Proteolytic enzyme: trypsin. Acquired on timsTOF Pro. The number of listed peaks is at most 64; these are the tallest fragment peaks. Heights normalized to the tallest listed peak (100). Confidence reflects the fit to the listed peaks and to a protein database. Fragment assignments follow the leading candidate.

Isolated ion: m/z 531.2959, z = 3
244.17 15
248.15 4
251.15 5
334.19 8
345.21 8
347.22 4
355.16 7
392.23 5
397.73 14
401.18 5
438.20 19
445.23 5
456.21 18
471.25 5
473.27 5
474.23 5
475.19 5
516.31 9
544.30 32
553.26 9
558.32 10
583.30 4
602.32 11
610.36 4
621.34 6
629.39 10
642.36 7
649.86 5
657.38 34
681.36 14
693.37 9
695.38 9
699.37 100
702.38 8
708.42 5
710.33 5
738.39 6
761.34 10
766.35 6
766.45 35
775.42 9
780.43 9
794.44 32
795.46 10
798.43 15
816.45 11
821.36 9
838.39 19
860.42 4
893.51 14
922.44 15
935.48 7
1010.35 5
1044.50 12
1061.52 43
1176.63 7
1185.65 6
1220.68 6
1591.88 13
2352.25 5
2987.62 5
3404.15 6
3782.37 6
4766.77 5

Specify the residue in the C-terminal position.
Lysine, written K.

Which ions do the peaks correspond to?
244.17 (y2 +PK), 345.21 (y3 +T), 473.27 (y5 +GA), 602.32 (y6 +E), 699.37 (y7 +P), 798.43 (y8 +V), 935.48 (y9 +H), 558.32 (b5), 657.38 (b6 +V), 794.44 (b7 +H), 397.73 (b7 2+), 893.51 (b8 +V), 1176.63 (b11 +PEG), 681.36 (y7-H2O), 780.43 (y8-H2O), 702.38 (y13-H2O 2+), 629.39 (a6), 766.45 (a7), 1591.88 (p), 355.16 (internal PEGA), 445.23 (internal GHIH), 456.21 (internal PEGAT), 553.26 (internal PEGATP)

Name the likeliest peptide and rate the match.
1) IGHIHVHVPEGATPK 99%

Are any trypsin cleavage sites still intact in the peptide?
None.